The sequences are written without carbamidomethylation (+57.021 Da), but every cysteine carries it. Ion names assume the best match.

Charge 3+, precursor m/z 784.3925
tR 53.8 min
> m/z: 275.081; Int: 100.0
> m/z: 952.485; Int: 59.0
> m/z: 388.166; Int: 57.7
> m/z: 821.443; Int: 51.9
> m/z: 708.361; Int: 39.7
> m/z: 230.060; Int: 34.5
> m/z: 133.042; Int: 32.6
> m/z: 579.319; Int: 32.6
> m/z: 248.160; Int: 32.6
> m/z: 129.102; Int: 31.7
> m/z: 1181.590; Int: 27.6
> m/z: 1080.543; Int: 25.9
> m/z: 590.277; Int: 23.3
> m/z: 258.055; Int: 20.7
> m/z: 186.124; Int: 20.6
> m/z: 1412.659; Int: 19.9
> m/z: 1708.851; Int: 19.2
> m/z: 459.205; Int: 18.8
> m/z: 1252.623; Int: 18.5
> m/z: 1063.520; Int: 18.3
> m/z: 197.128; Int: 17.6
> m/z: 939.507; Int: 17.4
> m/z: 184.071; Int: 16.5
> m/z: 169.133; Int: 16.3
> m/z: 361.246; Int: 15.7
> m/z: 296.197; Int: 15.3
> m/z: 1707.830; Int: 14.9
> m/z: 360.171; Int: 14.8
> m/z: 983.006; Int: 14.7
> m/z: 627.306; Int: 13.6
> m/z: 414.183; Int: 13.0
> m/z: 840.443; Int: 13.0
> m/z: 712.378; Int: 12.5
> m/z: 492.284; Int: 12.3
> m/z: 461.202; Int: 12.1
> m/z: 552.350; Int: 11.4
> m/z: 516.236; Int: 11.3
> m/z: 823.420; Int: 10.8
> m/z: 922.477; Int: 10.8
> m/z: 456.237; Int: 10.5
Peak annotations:
y2: 248.160
y3: 361.246
y4: 492.284
y5: 579.319
y6: 708.361
y7: 821.443
y8: 952.485
y9: 1080.543
y10: 1181.590
y11: 1252.623
y12: 1412.659
y15: 1707.830
b2: 275.081
b3: 388.166
b4: 459.205
b8: 840.443
b9: 939.507
y1-H2O: 129.102
y9-NH3: 1063.520
b2-NH3: 258.055
b8-NH3: 823.420
b9-NH3: 922.477
b12-H2O^2: 627.306
a1: 133.042
a3: 360.171
internal PV-CO: 169.133
internal GK: 186.124
internal PV: 197.128
internal PVV: 296.197
Putative IDs:
1. CNLAGKPVVCATQMLESMITK | high
Modified residues: only the fixed ones; Elemental formula: C98H171N27O31S4; Error: +1.7 ppm; Intensity explained: 81%; Cleavages seen: 16 of 20; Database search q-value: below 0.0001; Protein match: Pyruvate kinase PKLR (Pklr, P53657); Location: 360-380; Residues the ladder does not order: C1-N2, G5-K6, P7-V8, T20-K21

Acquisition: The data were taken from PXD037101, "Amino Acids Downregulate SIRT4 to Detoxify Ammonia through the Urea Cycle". In terms of species, the sample is from Mus musculus. Recorded for this sample: material: liver; extract: carbamyl-lysine peptide immunoenrichment. Digestion enzyme: trypsin. Instrument: Orbitrap Fusion Lumos, HCD.